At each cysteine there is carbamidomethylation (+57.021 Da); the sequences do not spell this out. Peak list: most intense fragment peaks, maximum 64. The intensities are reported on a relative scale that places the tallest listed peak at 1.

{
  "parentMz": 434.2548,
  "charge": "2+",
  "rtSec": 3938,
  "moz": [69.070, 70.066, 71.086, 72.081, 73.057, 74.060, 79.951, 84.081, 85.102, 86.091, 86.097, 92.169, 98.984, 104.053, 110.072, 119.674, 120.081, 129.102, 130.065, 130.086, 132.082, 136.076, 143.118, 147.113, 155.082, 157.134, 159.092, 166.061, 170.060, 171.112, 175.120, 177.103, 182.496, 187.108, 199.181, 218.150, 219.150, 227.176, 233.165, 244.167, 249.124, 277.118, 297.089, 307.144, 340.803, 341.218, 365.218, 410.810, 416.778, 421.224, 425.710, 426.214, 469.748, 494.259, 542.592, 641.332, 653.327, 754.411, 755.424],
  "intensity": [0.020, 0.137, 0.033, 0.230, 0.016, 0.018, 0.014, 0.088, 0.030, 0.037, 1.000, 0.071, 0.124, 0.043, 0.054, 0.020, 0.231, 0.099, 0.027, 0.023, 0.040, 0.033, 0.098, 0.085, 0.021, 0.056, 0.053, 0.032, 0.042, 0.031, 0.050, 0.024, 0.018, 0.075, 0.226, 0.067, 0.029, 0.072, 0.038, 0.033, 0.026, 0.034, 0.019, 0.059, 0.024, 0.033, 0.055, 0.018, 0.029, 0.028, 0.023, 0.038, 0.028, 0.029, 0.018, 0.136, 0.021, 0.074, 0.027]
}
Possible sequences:
#1 ILFEFAK, probability 0.99
Modified residues: none
Chemical formula: C44H66N8O10
Calculated monoisotopic mass: 866.4902 Da
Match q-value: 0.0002
Protein's organism: Mus musculus
Residues whose order the peaks leave open: none
Fragment annotation: y1 (147.113), y2 (218.150), y3 (365.218), y4 (494.259), y5 (641.332), y6 (754.411), b2 (227.176), y1-H2O (129.102), y1-NH3 (130.086), a2 (199.181), internal FE-CO (249.124), internal FE (277.118), K-NH3 immonium (84.081), L/I immonium (86.097), F immonium (120.081)

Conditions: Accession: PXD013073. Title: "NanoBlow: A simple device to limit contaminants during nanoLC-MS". Sampled organism(s): Mus musculus. Conditions of this sample: material: brain tryptic digest; dose: 100 ng peptide injected. The enzyme used for digestion was trypsin. Spectra were acquired by HCD fragmentation; the instrument was Q Exactive.